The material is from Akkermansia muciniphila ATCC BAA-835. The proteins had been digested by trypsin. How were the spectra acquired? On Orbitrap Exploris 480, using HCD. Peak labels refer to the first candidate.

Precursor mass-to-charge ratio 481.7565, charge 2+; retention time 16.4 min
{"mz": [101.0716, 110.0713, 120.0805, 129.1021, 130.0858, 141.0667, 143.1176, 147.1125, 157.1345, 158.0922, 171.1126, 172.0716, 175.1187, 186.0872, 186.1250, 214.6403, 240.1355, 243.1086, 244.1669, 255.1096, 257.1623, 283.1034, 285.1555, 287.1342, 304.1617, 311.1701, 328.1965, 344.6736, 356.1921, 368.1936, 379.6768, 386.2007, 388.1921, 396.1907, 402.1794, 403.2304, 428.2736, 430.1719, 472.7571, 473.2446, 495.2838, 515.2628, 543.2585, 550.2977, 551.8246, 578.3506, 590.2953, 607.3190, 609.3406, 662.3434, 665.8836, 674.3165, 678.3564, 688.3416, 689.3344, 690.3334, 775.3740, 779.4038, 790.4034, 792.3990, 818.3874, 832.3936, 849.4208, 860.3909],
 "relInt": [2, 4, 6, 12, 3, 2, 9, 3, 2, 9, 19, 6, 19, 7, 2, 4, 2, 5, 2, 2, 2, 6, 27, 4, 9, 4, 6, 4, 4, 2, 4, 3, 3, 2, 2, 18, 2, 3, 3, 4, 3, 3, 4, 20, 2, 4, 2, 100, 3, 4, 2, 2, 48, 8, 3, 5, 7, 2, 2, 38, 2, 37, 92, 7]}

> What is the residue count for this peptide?
It contains 9 residues.

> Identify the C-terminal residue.
Arginine, symbol R.

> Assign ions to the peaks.
175.1187: y(1) +R, 304.1617: y(2) +E, 403.2304: y(3) +V, 550.2977: y(4) +F, 607.3190: y(5) +G, 678.3564: y(6) +A, 792.3990: y(7) +N, 849.4208: y(8) +G, 171.1126: b(2) +LG, 285.1555: b(3) +N, 356.1921: b(4) +A, 158.0922: y(1)-NH3, 287.1342: y(2)-NH3, 386.2007: y(3)-NH3, 590.2953: y(5)-NH3, 775.3740: y(7)-NH3, 388.1921: y(7)-NH3++, 832.3936: y(8)-NH3, 396.1907: b(5)-NH3, 543.2585: b(6)-NH3, 143.1176: a(2), 257.1623: a(3), 328.1965: a(4), 473.2446: prec-NH3++, 172.0716: GN internal, 186.0872: NA internal, 243.1086: GNA internal, 120.0805: imm. F

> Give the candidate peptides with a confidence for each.
* LGNAGFVER, probability 0.99

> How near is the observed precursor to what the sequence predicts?
A theoretical m/z of 481.7563 puts the error at +0.3 ppm.

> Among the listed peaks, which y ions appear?
y1, y2, y3, y4, y5, y6, y7 and y8.

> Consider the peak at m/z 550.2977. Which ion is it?
The peak at m/z 550.2977 is assigned to y(4), which represents the last 4 residues (FVER), charge 1+.